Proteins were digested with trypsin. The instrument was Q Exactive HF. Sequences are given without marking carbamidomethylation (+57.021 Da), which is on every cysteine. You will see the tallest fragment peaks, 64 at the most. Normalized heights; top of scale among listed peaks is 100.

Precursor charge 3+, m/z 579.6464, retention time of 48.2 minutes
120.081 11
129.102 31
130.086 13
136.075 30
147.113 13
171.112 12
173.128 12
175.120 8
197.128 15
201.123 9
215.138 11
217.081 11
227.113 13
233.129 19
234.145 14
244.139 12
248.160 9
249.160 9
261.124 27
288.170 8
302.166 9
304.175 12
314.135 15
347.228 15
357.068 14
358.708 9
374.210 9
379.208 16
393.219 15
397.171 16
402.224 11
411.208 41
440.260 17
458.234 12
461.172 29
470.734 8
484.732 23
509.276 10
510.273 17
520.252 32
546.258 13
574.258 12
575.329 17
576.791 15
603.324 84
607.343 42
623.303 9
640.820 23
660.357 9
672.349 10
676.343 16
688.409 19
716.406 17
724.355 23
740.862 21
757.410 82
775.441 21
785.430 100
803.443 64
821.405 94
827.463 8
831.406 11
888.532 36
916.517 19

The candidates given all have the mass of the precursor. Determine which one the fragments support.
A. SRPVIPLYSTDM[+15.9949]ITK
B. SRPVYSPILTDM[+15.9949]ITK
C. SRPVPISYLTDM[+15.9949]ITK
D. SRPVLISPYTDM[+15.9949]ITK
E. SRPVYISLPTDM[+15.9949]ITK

E
Matches among the b and y ions: 6 for A, 8 for B, 6 for C, 6 for D and 15 for E.

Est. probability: 0.99
Peak annotations:
129.102	y1-H2O
130.086	y1-NH3
136.075	imm(Y)
147.113	y1
173.128	IS-CO internal
197.128	PV internal
201.123	IS internal
215.138	IT internal
217.081	TD internal
227.113	b2-NH3
244.139	b2
248.160	y2
261.124	M[+15.9949]I internal
302.166	b5^2+
314.135	PTD internal
358.708	b6^2+
379.208	y7-CH4SO^2+
393.219	b7-H2O^2+
402.224	b7^2+
411.208	y7^2+
440.260	b4
461.172	PTDM[+15.9949] internal
575.329	a5
603.324	b5
623.303	y5
640.820	y11-NH3^2+
660.357	y6-CH4SO
688.409	a6
716.406	b6
724.355	y6
757.410	y7-CH4SO
775.441	a7
785.430	b7-H2O
803.443	b7
821.405	y7
888.532	a8
916.517	b8